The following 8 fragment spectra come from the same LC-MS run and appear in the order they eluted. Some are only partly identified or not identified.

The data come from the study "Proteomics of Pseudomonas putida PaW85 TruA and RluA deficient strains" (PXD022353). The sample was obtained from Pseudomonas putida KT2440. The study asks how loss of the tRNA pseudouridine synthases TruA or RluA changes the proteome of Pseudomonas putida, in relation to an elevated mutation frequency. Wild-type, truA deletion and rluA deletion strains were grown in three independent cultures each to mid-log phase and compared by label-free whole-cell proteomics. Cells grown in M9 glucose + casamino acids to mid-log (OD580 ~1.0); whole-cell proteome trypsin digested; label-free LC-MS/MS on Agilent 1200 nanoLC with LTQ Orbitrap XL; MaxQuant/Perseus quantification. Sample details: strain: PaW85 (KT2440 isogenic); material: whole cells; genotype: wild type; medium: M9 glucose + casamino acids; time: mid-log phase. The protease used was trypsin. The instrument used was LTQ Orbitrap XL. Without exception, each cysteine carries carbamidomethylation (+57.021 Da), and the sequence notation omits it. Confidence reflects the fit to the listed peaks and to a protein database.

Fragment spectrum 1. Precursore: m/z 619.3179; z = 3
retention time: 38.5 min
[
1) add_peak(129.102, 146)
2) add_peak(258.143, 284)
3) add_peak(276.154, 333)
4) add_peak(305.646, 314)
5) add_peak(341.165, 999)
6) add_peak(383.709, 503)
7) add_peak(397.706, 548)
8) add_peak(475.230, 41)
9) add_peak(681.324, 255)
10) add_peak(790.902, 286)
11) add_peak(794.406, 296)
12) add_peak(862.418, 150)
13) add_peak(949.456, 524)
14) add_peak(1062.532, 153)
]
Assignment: RMGHAGAIISGGKGTADEK (high, 90%)
Elemental formula: C76H130N26O26S | Mass error: -2.8 ppm | Measured neutral mass: 1854.932 Da
Ion assignments:
m/z 129.102: y1-H2O
m/z 258.143: y2-H2O
m/z 276.154: y2
m/z 305.646: b6^2
m/z 341.165: b7^2
m/z 397.706: b8^2
m/z 475.230: y10^2
m/z 681.324: b7
m/z 790.902: b17^2
m/z 794.406: b8
m/z 862.418: y9
m/z 949.456: y10
m/z 1062.532: y11

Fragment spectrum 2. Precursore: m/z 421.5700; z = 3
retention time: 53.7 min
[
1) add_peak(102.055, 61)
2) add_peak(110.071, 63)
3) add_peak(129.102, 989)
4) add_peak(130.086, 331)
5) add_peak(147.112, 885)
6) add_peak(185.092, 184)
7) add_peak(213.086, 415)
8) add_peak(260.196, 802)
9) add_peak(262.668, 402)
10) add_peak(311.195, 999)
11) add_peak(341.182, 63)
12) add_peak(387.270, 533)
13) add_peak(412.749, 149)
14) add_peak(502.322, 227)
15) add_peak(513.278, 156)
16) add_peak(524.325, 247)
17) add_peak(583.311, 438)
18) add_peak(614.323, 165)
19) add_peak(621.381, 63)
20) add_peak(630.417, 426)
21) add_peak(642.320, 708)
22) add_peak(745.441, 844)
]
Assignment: RLDAGEPHVIR (high, 90%)
Elemental formula: C54H91N19O16 | Mass error: -0.7 ppm | Measured neutral mass: 1261.688 Da
Ion assignments:
m/z 102.055: immonium E
m/z 110.071: immonium H
m/z 262.668: y4^2
m/z 311.195: y5^2
m/z 387.270: y3
m/z 513.278: b5
m/z 524.325: y4
m/z 614.323: a6
m/z 621.381: y5
m/z 642.320: b6

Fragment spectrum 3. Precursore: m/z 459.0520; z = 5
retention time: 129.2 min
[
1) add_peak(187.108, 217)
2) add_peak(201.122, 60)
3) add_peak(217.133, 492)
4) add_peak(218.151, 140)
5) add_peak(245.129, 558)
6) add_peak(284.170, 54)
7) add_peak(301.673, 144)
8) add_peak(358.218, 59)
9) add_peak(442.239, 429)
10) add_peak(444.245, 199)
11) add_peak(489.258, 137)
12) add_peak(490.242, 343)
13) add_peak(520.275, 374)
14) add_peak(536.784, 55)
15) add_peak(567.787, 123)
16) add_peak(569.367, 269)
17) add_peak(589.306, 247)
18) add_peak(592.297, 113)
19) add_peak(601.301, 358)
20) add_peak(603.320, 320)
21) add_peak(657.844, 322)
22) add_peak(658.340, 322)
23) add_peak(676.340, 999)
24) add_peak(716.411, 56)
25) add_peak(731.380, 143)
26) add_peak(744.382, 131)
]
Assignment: QAVAHLIPFIEAEKGDKPEAK (high, 90%)
Elemental formula: C104H167N27O31 | Mass error: -3.7 ppm | Measured neutral mass: 2290.224 Da
Ion assignments:
m/z 201.122: y2-NH3
m/z 218.151: y2
m/z 245.129: b5-H2O^2
m/z 301.673: b6-H2O^2
m/z 358.218: b7-H2O^2
m/z 444.245: y4
m/z 489.258: b5-H2O
m/z 490.242: b5-NH3
m/z 520.275: y14^3
m/z 536.784: y10^2
m/z 592.297: y11-H2O^2
m/z 601.301: y11^2
m/z 603.320: b6-NH3
m/z 657.844: y12^2
m/z 658.340: y12^2 iso1
m/z 716.411: b7-NH3
m/z 731.380: y13^2
m/z 744.382: y7

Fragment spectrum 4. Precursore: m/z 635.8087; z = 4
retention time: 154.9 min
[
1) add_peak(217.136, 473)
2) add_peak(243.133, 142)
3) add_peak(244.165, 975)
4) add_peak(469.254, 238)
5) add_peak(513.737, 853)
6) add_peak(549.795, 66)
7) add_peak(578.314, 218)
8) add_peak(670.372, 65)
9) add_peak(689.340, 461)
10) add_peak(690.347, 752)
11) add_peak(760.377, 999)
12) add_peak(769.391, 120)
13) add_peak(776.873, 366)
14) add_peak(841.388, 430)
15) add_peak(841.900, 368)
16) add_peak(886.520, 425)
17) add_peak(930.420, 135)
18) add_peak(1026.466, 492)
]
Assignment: HFALYGAVEGGRDYNTVDMSLPK (high, 90%)
Elemental formula: C113H170N30O35S | Mass error: -4.3 ppm | Measured neutral mass: 2539.206 Da
Ion assignments:
m/z 244.165: y2
m/z 469.254: b4
m/z 689.340: b6
m/z 690.347: y6
m/z 760.377: b7
m/z 776.873: y14^2
m/z 841.388: y15^2

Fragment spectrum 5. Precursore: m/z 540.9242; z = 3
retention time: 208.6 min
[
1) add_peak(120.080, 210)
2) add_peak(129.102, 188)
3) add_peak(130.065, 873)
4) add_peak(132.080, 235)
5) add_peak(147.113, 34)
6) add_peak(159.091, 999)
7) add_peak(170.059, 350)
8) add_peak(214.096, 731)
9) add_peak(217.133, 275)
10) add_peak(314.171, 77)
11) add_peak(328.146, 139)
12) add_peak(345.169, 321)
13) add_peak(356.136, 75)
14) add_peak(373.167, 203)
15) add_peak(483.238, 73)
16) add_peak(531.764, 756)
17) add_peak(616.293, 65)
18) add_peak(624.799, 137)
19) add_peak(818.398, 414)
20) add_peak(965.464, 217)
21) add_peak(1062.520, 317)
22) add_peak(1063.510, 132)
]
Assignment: WWWPFGGDDKQAK (high, 90%)
Elemental formula: C79H101N19O19 | Mass error: -0.8 ppm | Measured neutral mass: 1619.751 Da
Ion assignments:
m/z 120.080: immonium F
m/z 129.102: y1-H2O
m/z 147.113: y1
m/z 159.091: immonium W
m/z 345.169: a2
m/z 373.167: b2
m/z 483.238: y9^2
m/z 531.764: y10^2
m/z 616.293: y11-NH3^2
m/z 624.799: y11^2
m/z 818.398: y8
m/z 965.464: y9
m/z 1062.520: y10

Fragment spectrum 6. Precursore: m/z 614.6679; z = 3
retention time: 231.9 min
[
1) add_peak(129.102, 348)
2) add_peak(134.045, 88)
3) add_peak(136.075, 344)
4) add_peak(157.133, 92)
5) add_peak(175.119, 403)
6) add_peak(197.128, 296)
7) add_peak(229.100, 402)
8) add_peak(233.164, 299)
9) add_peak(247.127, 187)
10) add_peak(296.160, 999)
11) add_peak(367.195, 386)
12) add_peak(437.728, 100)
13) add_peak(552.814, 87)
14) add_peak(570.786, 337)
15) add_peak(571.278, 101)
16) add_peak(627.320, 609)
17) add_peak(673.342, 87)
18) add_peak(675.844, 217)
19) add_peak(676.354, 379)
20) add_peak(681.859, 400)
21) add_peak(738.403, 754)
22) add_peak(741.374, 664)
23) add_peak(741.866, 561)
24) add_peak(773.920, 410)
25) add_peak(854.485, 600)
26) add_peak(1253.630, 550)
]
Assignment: [Gln->pyro-Glu]-QIAALEEHLGYALFKR (high, 90%)
Elemental formula: C86H132N22O23 | Mass error: -0.9 ppm | Measured neutral mass: 1840.982 Da
Ion assignments:
m/z 136.075: immonium Y
m/z 175.119: y1
m/z 197.128: a2
m/z 296.160: b3
m/z 367.195: b4
m/z 552.814: y9^2
m/z 673.342: y11-NH3^2
m/z 681.859: y11^2
m/z 738.403: y12^2
m/z 773.920: y13^2
m/z 854.485: y7

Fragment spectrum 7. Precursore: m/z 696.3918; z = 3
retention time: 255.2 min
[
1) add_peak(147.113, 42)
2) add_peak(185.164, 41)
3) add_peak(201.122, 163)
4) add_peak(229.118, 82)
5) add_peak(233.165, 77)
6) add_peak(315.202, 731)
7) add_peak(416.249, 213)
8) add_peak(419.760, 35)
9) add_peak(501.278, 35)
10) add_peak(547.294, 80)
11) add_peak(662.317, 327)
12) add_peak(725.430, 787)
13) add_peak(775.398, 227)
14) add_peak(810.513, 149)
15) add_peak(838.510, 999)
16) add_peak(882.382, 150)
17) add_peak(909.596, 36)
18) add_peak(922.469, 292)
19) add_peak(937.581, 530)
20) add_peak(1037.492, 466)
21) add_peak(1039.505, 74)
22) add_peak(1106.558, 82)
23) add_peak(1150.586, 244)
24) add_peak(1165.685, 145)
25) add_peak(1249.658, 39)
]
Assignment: LRDIGGLIVIDFIDMTPAK (very high, 99%)
Elemental formula: C95H159N23O27S | Mass error: +1.9 ppm | Measured neutral mass: 2086.154 Da
Ion assignments:
m/z 147.113: y1
m/z 201.122: y2-NH3
m/z 229.118: internal DI
m/z 315.202: y3
m/z 416.249: y4
m/z 419.760: b8^2
m/z 547.294: y5
m/z 662.317: y6
m/z 725.430: b7
m/z 775.398: y7
m/z 810.513: a8
m/z 838.510: b8
m/z 922.469: y8
m/z 937.581: b9
m/z 1037.492: y9
m/z 1150.586: y10
m/z 1165.685: b11
m/z 1249.658: y11

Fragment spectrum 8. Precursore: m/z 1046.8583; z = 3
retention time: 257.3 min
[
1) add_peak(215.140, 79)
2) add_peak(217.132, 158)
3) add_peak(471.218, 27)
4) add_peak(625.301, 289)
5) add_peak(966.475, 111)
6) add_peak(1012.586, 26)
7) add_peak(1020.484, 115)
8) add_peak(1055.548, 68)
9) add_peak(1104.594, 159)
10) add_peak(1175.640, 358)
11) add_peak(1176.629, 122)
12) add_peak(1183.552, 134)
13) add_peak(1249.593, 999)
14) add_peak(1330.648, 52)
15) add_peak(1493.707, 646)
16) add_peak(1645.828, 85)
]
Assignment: LTQIGLKEEYPGTTNPFPWMSEIMDLK (low, 60%)
Measured neutral mass: 3137.553 Da
Ion assignments:
m/z 215.140: b2
m/z 471.218: internal PGTTN
m/z 625.301: y10^2
m/z 966.475: y8
m/z 1012.586: b9
m/z 1175.640: b10
m/z 1249.593: y10
m/z 1493.707: y12
m/z 1645.828: b15